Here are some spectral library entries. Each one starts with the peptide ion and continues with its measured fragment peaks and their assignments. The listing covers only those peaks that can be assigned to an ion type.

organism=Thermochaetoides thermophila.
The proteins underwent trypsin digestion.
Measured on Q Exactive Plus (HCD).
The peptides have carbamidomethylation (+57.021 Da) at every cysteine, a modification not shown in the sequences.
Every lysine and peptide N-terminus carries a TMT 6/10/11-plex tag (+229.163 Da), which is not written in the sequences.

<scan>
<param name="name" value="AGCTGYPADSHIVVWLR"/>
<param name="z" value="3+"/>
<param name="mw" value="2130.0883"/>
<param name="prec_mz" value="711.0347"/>
<productMz>110.071 136.075 141.102 169.096 175.118 197.103 225.097 230.169 271.175 284.123 288.202 301.206 338.181 371.154 457.255 461.783 474.280 505.299 508.213 518.258 562.813 573.349 598.331 619.306 621.298 646.857 648.332 664.796 672.417 673.802 676.326 730.345 779.877 780.380 785.501 811.395 839.390 922.560 1007.479 1009.589 1122.505 1124.618 1191.526 1195.656 1209.537 1292.707</productMz>
<intensity>32 57 5 6 17 5 13 17 4 15 5 5 7 8 5 11 11 9 6 10 5 25 5 12 6 28 5 8 86 14 100 8 4 6 70 52 100 21 5 22 35 24 8 20 37 50</intensity>
<ann>"immonium H" "immonium Y" "int(PA-CO)" "int(PA)" "y1" "int(SH-CO)" "int(SH)" "cleaved tag" "y2-NH3" "int(PAD)" "y2" "b1" "int(SHI)" "int(PADS)" "y3-NH3" "y7^2" "y3" "y8^2" "int(PADSH)" "b3" "y9^2" "y4" "y10^2" "b4" "int(PADSHI)" "y11^2" "a5" "b11-H2O^2" "y5" "b11^2" "b5" "b12^2" "b13^2" "b13^2 M+1" "y6" "a6" "b6" "y7" "b8" "y8" "b9" "y9" "b10-H2O" "y10" "b10" "y11"</ann>
</scan>
Confidence: secure, 99%

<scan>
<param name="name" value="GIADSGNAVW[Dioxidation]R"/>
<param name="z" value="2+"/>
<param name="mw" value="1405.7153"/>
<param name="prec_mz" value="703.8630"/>
<productMz>112.086 158.092 175.118 230.169 287.191 372.280 376.160 400.275 471.311 563.290 586.338 695.357 730.398 821.391 844.435 915.473 1007.451 1014.540</productMz>
<intensity>6 7 100 65 14 9 7 18 14 6 38 31 6 20 14 24 8 16</intensity>
<ann>"immonium R-NH3" "y1-NH3" "y1" "cleaved tag" "b1" "a2" "y2-NH3" "b2" "b3" "y4" "b4" "prec-NH3^2" "b6" "y7" "b7" "b8" "y9" "b9"</ann>
</scan>
Confidence: probable, 90%